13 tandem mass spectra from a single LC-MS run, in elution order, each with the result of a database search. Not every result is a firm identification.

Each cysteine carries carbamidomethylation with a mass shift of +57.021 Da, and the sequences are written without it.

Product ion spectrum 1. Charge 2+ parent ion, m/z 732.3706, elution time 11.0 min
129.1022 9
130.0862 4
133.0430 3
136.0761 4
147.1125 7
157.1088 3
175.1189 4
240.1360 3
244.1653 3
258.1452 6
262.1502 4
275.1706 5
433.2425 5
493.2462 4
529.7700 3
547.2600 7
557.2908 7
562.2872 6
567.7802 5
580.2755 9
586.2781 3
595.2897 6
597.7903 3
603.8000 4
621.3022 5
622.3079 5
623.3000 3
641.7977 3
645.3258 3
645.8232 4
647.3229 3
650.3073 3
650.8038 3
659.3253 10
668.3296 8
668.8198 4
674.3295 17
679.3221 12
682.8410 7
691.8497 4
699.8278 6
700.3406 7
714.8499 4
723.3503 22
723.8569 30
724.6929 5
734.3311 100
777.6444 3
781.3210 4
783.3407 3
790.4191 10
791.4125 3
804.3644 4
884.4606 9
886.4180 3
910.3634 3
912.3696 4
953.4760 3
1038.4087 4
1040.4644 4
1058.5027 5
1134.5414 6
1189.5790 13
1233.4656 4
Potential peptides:
1. RMEEKPLSSMQK	almost certain
What each peak is: y_1 +K at 147.1125, y_2 +Q at 275.1706, y_4 +SM at 493.2462, y_5 +S at 580.2755, y_7 +PL at 790.4191, b_5 at 674.3295, b_7 +PL at 884.4606, b_9++ +SS at 529.7700, b_10 +M at 1189.5790, b_10++ at 595.2897, b_11++ +Q at 659.3253, y_1-H2O at 129.1022, y_1-NH3 at 130.0862, y_2-NH3 at 258.1452, y_11-H2O++ at 645.3258, b_8-H2O at 953.4760, b_10-H2O++ at 586.2781, b_11-H2O++ at 650.3073, b_11-NH3++ at 650.8038, precursor-NH3++ at 723.8569, y_11-H2O++ isotope at 645.8232

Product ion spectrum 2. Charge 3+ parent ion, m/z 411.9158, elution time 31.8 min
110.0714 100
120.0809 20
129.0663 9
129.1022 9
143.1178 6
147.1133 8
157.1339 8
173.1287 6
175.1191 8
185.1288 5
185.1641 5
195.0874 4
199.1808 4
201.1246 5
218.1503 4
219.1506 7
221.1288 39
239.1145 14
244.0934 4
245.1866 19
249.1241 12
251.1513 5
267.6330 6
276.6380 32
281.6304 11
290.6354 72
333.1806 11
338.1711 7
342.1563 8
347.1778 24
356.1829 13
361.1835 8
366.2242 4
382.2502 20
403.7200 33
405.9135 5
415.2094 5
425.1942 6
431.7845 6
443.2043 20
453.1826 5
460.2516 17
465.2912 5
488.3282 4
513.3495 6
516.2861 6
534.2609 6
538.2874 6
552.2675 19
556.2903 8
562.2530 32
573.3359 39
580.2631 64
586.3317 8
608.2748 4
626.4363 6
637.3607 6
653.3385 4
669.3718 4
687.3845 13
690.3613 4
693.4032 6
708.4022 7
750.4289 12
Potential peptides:
1. EELVHLIKPR	almost certain
What each peak is: y_1 +R at 175.1191, y_4 +IKP at 513.3495, y_5 +L at 626.4363, y_6++ +H at 382.2502, y_7++ +V at 431.7845, y_8++ +L at 488.3282, precursor-H2O+++ at 405.9135, immonium H at 110.0714

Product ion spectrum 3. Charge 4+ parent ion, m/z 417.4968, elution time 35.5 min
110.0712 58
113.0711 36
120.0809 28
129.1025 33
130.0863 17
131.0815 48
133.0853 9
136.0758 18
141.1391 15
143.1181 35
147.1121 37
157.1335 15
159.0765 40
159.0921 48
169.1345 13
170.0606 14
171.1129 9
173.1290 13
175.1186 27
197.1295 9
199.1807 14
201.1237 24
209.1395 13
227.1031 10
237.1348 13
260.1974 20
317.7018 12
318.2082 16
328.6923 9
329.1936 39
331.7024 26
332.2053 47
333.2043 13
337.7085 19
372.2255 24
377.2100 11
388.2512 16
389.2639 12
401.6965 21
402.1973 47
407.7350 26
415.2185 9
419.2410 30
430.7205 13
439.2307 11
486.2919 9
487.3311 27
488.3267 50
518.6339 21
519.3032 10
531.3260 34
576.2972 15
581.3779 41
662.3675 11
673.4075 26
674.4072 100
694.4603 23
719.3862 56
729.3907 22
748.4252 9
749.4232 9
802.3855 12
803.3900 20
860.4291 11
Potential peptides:
1. ITRPLLLMNDKPAGK	highly likely
What each peak is: y_1 +K at 147.1121, y_4 +PAG at 372.2255, y_7 +NDK at 729.3907, y_8 +M at 860.4291, y_8++ at 430.7205, y_14+++ at 518.6339, b_5 at 581.3779, b_6 +L at 694.4603, y_1-H2O at 129.1025, y_1-NH3 at 130.0863, b_2-H2O at 197.1295

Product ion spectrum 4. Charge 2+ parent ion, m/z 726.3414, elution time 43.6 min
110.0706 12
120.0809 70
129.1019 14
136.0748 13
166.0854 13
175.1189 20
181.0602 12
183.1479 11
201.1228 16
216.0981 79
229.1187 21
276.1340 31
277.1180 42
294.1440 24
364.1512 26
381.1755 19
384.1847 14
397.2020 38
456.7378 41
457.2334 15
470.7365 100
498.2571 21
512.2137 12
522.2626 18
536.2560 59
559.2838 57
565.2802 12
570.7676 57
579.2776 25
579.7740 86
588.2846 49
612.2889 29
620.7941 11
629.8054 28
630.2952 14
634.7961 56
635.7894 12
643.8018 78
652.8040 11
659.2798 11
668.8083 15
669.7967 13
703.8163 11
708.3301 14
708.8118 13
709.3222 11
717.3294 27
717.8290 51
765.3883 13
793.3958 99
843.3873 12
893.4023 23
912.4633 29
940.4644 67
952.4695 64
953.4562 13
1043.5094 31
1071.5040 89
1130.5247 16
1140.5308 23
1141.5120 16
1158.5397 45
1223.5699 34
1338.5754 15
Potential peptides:
1. LDSSRPHFMSQF	almost certain
What each peak is: y_1 +F at 166.0854, y_2 +Q at 294.1440, y_3 +S at 381.1755, y_4 +M at 512.2137, y_5 +F at 659.2798, y_7 +PH at 893.4023, y_10 +SSR at 1223.5699, y_10++ at 612.2889, y_11 +D at 1338.5754, y_11++ at 669.7967, b_2 +LD at 229.1187, b_5 +SSR at 559.2838, b_7 +PH at 793.3958, b_7++ at 397.2020, b_8 +F at 940.4644, b_8++ at 470.7365, b_9 +M at 1071.5040, b_9++ at 536.2560, b_10 +S at 1158.5397, b_10++ at 579.7740, b_11++ +Q at 643.8018, y_2-H2O at 276.1340, y_2-NH3 at 277.1180, y_3-NH3 at 364.1512, b_10-H2O at 1140.5308, b_10-NH3 at 1141.5120, b_10-H2O++ at 570.7676, b_11-H2O++ at 634.7961, a_2 at 201.1228, a_8 at 912.4633, a_9 at 1043.5094, precursor-H2O++ at 717.3294, precursor-NH3++ at 717.8290, internal-SQ at 216.0981, immonium H at 110.0706, immonium F at 120.0809

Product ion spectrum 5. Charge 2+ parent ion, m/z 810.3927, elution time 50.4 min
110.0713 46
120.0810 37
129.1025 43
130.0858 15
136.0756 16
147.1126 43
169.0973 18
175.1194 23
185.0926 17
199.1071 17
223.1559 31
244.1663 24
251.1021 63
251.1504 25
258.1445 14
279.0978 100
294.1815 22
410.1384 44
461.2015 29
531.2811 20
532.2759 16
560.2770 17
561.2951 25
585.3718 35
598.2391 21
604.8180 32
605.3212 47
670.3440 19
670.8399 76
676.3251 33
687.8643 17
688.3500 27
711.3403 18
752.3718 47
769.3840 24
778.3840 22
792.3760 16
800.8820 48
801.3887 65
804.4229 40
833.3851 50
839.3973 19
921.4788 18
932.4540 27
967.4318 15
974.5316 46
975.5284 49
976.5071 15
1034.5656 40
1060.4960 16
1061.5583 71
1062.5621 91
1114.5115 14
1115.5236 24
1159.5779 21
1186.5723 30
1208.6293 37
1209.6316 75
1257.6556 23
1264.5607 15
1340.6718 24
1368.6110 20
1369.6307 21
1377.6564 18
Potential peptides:
1. SPFEVQVGPEAGM(ox)QK	highly likely
What each peak is: y_1 +K at 147.1126, y_8 at 833.3851, y_9 +V at 932.4540, y_10 +Q at 1060.4960, y_11 +V at 1159.5779, b_2 +SP at 185.0926, b_4 +FE at 461.2015, b_5 +V at 560.2770, y_1-H2O at 129.1025, y_1-NH3 at 130.0858, y_2-NH3 at 258.1445, b_7-H2O at 769.3840, a_5 at 532.2759, precursor-H2O++ at 801.3887, immonium F at 120.0810

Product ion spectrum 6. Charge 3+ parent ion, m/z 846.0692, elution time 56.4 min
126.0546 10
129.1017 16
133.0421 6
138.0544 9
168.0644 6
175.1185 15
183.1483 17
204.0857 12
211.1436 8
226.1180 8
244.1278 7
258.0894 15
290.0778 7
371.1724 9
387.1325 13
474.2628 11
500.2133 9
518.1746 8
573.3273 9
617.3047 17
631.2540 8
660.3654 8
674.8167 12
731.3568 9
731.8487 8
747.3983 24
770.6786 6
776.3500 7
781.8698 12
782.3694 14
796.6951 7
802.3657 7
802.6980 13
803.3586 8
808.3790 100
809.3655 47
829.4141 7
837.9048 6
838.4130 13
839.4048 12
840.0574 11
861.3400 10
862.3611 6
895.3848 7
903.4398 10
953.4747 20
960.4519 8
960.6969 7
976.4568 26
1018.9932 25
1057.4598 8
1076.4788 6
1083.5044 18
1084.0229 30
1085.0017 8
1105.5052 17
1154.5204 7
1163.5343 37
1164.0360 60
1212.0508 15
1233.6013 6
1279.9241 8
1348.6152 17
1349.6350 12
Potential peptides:
1. LPCEMTELTIDKENDSSVAIDR	almost certain
What each peak is: y_1 +R at 175.1185, y_4 +AID at 474.2628, y_5 +V at 573.3273, y_6 +S at 660.3654, y_7 +S at 747.3983, y_9 +ND at 976.4568, y_10 +E at 1105.5052, y_11 +K at 1233.6013, y_11++ at 617.3047, y_12 +D at 1348.6152, y_12++ at 674.8167, y_13++ +I at 731.3568, y_14++ +T at 781.8698, y_15++ +L at 838.4130, y_17++ +TE at 953.4747, y_18++ +M at 1018.9932, y_19++ +E at 1083.5044, y_20++ +C at 1163.5343, y_21++ +P at 1212.0508, b_2 +LP at 211.1436, b_3 +C at 371.1724, b_4 +E at 500.2133, b_5 +M at 631.2540, b_7 +TE at 861.3400, b_15++ at 895.3848, y_15-H2O++ at 829.4141, y_20-H2O++ at 1154.5204, b_9-H2O at 1057.4598, a_2 at 183.1483, precursor-H2O+++ at 840.0574, internal-DK at 244.1278, internal-PC at 258.0894, internal-CE at 290.0778, internal-PCE at 387.1325, internal-PCEM at 518.1746, immonium C(cam) at 133.0421, y_14++ isotope at 782.3694, y_20++ isotope at 1164.0360

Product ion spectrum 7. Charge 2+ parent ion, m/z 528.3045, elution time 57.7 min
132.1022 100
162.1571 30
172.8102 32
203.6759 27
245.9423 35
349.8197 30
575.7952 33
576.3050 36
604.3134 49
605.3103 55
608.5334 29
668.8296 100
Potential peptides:
1. (pyro)-QLLLLSEEK	about even
What each peak is: y_5 at 605.3103

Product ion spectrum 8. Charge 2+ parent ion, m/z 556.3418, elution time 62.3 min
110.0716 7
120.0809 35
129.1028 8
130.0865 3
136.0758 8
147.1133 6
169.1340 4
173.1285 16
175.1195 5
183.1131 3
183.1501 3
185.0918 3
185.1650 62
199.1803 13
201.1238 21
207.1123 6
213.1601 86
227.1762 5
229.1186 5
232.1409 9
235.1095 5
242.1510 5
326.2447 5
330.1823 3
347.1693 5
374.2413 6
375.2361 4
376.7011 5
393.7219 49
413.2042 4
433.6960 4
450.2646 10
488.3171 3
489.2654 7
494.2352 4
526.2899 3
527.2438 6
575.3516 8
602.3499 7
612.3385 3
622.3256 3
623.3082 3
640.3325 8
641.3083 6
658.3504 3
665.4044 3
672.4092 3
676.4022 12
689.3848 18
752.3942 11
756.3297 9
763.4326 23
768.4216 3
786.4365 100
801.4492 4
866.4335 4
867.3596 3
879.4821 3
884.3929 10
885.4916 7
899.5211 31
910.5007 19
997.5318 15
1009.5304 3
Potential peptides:
1. VILPSIDNIK	almost certain
What each peak is: y_1 +K at 147.1133, y_3 +NI at 374.2413, y_4 +D at 489.2654, y_5 +I at 602.3499, y_6 +S at 689.3848, y_7 +P at 786.4365, y_7++ at 393.7219, y_8 +L at 899.5211, y_8++ at 450.2646, b_2 +VI at 213.1601, b_3 +L at 326.2447, y_1-H2O at 129.1028, y_1-NH3 at 130.0865, y_7-H2O at 768.4216, a_2 at 185.1650, internal-PS at 185.0918, internal-IL-CO at 199.1803, internal-IL at 227.1762, internal-ID at 229.1186, internal-PSID at 413.2042, internal-PSIDN at 527.2438, internal-PSIDNI at 640.3325
Another precursor seems to contribute: LSFSTSLLSR, charge 2, m/z 555.81; its peaks: y_1 at 175.1195, b_2 at 201.1238, y_3 at 375.2361, y_4 at 488.3171, y_5 at 575.3516, b_6 at 623.3082, y_6 at 676.4022, y_7 at 763.4326, y_8 at 910.5007, y_9 at 997.5318

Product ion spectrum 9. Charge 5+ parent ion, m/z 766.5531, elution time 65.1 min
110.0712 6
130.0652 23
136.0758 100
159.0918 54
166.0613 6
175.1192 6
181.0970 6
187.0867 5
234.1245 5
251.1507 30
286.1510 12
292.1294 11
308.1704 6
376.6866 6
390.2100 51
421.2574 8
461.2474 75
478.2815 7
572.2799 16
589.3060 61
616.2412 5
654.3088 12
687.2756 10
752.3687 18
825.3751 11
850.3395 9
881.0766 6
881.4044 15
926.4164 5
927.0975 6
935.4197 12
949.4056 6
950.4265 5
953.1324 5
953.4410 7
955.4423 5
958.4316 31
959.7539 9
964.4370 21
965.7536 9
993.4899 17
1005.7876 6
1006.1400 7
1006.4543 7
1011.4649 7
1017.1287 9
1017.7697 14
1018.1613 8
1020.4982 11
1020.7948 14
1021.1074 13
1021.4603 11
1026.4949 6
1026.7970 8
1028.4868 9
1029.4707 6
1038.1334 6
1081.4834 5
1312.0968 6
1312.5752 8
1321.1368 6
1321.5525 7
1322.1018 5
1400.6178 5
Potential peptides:
1. LHGLGPEDEGIYHCAPSAWVQHADYSWYQAGSAR	highly likely
What each peak is: y_1 +R at 175.1192, y_4 +GSA at 390.2100, y_5 +A at 461.2474, y_6 +Q at 589.3060, y_7 +Y at 752.3687, y_7++ at 376.6866, b_2 +LH at 251.1507, b_3 +G at 308.1704, b_4 +L at 421.2574, b_5 +G at 478.2815, b_15++ at 825.3751, b_24+++ at 881.0766, b_25+++ +Y at 935.4197, b_26+++ +S at 964.4370, y_6-NH3 at 572.2799, y_6-H2O++ at 286.1510, y_19-H2O++ at 1081.4834, b_24-H2O++ at 1312.0968, b_24-NH3++ at 1312.5752, internal-YQ at 292.1294, immonium H at 110.0712, immonium Y at 136.0758, immonium W at 159.0918, b_24+++ isotope at 881.4044

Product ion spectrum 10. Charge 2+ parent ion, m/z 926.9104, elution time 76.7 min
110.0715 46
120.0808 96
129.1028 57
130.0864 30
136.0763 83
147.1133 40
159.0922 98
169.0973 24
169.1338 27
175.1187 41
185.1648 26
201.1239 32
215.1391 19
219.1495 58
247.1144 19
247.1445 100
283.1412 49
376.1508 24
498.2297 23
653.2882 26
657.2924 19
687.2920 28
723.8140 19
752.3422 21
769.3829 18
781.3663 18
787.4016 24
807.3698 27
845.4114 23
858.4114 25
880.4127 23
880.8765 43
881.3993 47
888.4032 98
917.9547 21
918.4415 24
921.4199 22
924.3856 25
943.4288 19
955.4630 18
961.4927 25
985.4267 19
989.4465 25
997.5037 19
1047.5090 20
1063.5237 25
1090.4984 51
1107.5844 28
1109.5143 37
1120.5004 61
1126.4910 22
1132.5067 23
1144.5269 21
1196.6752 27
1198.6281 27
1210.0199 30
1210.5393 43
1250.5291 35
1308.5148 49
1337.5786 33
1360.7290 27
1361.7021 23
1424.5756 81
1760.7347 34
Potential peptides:
1. ELWSSCTTPDEWWR	highly likely
What each peak is: y_1 +R at 175.1187, y_6 at 888.4032, y_7 +T at 989.4465, y_8 +T at 1090.4984, y_9 +C at 1250.5291, y_10 +S at 1337.5786, y_11 +S at 1424.5756, b_4-H2O at 498.2297, a_2 at 215.1391, immonium W at 159.0922

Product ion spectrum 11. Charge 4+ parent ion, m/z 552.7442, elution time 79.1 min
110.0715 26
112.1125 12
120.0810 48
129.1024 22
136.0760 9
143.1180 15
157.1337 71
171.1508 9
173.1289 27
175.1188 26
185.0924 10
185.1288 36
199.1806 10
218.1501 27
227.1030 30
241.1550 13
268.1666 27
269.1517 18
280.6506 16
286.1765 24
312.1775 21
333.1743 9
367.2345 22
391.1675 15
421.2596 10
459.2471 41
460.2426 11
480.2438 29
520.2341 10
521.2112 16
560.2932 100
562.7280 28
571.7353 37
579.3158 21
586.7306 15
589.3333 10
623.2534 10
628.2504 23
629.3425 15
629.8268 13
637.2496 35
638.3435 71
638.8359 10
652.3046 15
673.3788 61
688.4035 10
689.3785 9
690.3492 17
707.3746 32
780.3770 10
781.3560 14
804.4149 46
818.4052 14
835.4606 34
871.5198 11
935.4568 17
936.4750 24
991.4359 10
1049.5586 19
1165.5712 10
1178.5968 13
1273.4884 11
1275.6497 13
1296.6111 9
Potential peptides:
1. MPSQMEHAMETMMLTFHR	almost certain
What each peak is: y_1 +R at 175.1188, y_2 +H at 312.1775, y_3 +F at 459.2471, y_4 +T at 560.2932, y_4++ at 280.6506, y_5 +L at 673.3788, y_6 +M at 804.4149, y_7 +M at 935.4568, b_10++ at 586.7306, b_11 +T at 1273.4884, b_11++ at 637.2496, b_11-H2O++ at 628.2504, immonium H at 110.0715, immonium F at 120.0810

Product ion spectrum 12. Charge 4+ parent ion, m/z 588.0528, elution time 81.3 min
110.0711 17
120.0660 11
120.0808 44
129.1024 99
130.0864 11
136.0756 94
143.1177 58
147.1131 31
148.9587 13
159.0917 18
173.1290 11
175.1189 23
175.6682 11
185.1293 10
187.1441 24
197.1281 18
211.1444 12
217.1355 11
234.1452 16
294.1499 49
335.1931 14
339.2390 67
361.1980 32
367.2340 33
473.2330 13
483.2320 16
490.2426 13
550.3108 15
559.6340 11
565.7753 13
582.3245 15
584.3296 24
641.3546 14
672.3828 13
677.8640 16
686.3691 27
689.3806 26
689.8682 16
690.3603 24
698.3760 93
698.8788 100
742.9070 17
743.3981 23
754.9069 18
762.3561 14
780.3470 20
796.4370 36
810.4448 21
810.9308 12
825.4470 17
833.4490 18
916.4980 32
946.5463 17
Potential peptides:
1. KIPLLCNFHTFLYDPEWR	highly likely
What each peak is: y_1 +R at 175.1189, y_2 +W at 361.1980, y_3 +E at 490.2426, y_4++ +P at 294.1499, b_3 +KIP at 339.2390, b_11++ at 686.3691, b_12++ +L at 742.9070, immonium H at 110.0711, immonium F at 120.0808, immonium Y at 136.0756, immonium W at 159.0917

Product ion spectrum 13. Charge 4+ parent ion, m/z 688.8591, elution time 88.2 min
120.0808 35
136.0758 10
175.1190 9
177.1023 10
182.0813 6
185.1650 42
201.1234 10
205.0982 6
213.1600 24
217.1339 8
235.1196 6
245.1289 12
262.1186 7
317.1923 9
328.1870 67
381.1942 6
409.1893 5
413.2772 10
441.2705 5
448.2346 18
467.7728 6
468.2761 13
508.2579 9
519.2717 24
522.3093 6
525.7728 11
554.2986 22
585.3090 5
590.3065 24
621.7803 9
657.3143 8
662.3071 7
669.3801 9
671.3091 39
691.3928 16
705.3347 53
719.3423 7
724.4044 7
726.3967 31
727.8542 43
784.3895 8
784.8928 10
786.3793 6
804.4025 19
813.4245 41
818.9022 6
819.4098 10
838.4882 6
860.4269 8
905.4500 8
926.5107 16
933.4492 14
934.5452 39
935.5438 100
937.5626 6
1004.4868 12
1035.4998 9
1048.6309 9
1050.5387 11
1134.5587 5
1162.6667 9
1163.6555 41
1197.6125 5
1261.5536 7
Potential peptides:
1. ELHWHPQCPGVLISTALSGFTVFR	highly likely
What each peak is: y_1 +R at 175.1190, y_4 +TVF at 522.3093, y_5 +F at 669.3801, y_6 +G at 726.3967, y_7 +S at 813.4245, y_8 +L at 926.5107, b_5+++ at 235.1196, b_10++ at 621.7803, b_11++ +V at 671.3091, b_12++ +L at 727.8542, b_13++ +I at 784.3895, b_11-H2O++ at 662.3071, b_12-NH3++ at 719.3423, b_14-H2O++ at 818.9022, b_14-NH3++ at 819.4098, b_16-NH3++ at 905.4500, internal-VLIS at 413.2772, immonium F at 120.0808, b_13++ isotope at 784.8928
Another precursor seems to contribute: LVDLPLGLPFYK, charge 2, m/z 687.91; its peaks: b_2 at 213.1600, b_3 at 328.1870, b_4 at 441.2705, y_4 at 554.2986, y_6 at 724.4044, y_8 at 934.5452

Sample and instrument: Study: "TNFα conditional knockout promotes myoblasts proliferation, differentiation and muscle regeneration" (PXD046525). This sample is of Mus musculus origin. The study asks how loss of TNFα in muscle affects myoblast differentiation and which proteins in the TNFα pathway change. Primary myoblasts from floxed control and TNFα conditional knockout mice were differentiated for 2 days, and their nuclear and cytoplasmic proteins were profiled separately. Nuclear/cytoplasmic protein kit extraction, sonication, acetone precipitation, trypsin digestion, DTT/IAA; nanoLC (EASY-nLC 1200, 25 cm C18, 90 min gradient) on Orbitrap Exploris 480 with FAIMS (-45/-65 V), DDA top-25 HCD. Sample conditions: material: primary myoblasts; genotype: floxed control (Tnf flox); time: 2 days differentiation; extract: nuclear protein fraction. Digestion protease: trypsin. The measurements used Orbitrap Exploris 480 as the mass spectrometer and HCD for fragmentation.